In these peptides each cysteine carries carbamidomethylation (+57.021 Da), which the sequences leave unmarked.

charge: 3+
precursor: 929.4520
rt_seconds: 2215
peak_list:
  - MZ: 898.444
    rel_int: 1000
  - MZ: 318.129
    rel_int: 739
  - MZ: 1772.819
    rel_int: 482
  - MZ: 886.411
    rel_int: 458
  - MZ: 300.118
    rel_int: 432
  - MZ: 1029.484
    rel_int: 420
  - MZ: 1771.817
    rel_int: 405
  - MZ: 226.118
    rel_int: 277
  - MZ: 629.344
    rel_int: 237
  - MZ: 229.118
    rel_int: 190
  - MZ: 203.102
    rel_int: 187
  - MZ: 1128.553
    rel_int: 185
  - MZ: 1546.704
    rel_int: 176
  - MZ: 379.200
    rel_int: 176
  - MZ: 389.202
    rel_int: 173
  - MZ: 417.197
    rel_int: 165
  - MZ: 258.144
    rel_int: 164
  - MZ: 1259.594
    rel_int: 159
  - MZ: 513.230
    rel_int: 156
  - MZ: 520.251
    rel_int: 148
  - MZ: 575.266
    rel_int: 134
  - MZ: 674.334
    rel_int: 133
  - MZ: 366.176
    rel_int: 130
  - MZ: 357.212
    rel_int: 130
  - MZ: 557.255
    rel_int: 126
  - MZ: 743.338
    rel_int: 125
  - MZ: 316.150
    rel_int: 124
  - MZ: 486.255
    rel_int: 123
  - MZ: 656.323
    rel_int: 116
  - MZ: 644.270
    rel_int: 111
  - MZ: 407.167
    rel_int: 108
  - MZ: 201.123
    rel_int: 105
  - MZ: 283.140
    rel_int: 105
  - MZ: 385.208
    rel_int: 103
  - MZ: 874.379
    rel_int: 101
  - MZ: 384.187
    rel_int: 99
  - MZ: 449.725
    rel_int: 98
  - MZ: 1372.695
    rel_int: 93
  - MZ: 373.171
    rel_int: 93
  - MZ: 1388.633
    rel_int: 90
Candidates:
- TTDVTGVVELPQGTEMVMPGDHITMK (very high, 99%)
Molecular formula: C118H196N30O41S3; Monoisotopic mass: 2785.3336 Da; Precursor error: +0.2 ppm; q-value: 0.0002; From protein: Elongation factor Tu (tuf, A3DJ00); Residues: 341-366; Protein's organism: Acetivibrio thermocellus; Observed mass: 2785.334 Da
Fragment matches: 201.123: internal VT; 203.102: b2; 226.118: internal PQ; 229.118: internal VE; 258.144: internal VTG; 283.140: internal PQG; 300.118: b3-18; 316.150: internal TDV; 318.129: b3; 357.212: internal VTGV; 366.176: internal DHI; 373.171: internal DVTG; 379.200: y3; 384.187: internal PQGT; 385.208: internal GVVE; 389.202: a4; 407.167: internal PGDH; 417.197: b4; 449.725: y8^2; 513.230: internal PQGTE; 520.251: internal PGDHI; 557.255: b6-18; 575.266: b6; 629.344: y5; 644.270: internal PQGTEM; 656.323: b7-18; 674.334: b7; 886.411: y16^2; 898.444: y8; 1029.484: y9; 1128.553: y10; 1259.594: y11; 1388.633: y12; 1546.704: y14; 1771.817: y16; 1772.819: y16 13C

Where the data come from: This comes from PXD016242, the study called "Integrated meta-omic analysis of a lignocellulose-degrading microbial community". The sample: organism: SEM1b microbial consortium (Ruminiclostridium thermocellum, Coprothermobacter proteolyticus, Methanothermobacter thermautotrophicus and others); material: cells from culture; medium: spruce cellulose medium; time: 13 h. The protein sample was treated with trypsin for digestion. Mass spectrometer: Q Exactive. Fragmentation method: HCD.